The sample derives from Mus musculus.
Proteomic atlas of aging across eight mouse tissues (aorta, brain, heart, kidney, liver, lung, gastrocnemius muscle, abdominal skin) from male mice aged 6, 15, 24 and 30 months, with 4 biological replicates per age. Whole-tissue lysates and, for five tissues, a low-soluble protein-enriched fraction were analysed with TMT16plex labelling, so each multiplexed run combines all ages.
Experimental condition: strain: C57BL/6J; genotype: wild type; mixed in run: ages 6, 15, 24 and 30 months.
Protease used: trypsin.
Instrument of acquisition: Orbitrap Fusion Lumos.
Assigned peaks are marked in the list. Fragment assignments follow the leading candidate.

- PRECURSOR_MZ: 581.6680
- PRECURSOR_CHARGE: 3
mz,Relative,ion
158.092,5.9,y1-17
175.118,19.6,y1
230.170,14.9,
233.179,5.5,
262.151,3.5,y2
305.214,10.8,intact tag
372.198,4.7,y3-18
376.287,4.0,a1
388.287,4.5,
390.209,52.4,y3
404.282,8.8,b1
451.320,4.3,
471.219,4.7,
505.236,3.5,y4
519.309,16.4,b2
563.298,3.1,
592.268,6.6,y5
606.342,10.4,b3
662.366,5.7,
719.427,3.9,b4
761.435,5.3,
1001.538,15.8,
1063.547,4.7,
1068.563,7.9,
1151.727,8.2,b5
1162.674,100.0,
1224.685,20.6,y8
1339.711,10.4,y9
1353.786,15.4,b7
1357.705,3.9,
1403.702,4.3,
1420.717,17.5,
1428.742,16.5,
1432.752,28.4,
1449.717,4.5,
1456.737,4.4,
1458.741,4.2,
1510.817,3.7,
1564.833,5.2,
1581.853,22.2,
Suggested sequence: (+304.21)-VDSLK(+304.21)SDQSR
Match confidence: firm
Lower-ranked matches: n/a
Monoisotopic mass: 1741.9820 Da; Share of listed intensity explained: 41%; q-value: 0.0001; Source protein: Keratin, type II cytoskeletal 1 (Krt1, P04104); Taxon: Mus musculus; Observed mass: 1741.982 Da